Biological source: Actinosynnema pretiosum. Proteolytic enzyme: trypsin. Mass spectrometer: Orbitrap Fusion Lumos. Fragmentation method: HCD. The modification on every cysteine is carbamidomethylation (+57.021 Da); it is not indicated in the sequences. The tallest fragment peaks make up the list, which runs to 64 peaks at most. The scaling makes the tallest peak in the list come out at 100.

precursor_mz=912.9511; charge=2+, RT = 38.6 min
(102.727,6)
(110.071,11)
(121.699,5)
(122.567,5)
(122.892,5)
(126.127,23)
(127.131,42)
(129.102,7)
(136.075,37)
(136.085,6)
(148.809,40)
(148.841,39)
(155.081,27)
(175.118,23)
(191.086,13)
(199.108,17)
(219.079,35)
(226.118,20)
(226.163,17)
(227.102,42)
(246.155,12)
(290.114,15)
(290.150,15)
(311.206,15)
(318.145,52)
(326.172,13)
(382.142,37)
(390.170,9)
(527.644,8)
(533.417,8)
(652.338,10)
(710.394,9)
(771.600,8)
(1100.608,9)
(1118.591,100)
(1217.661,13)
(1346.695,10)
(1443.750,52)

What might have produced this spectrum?
M[+15.9949]AYPEVPGALQTAAYAR - confident

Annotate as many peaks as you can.
Imm-Y 136.075
b2-CH4SO 155.081
y1 175.118
a2 191.086
int. PE-CO 199.108
b2 219.079
int. PGA 226.118
int. PE 227.102
y2 246.155
b3-CH4SO 318.145
int. PEV 326.172
b3 382.142
y6 652.338
y11 1118.591
y12 1217.661
y13 1346.695
y14 1443.750

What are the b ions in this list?
b2 and b3.

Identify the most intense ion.
At m/z 1118.591 the ion is y11, which denotes the last 11 residues (PGALQTAAYAR), charge 1+.

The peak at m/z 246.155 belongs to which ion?
The peak at m/z 246.155 is the ion y2, which here means the last 2 residues (AR), charge 1+.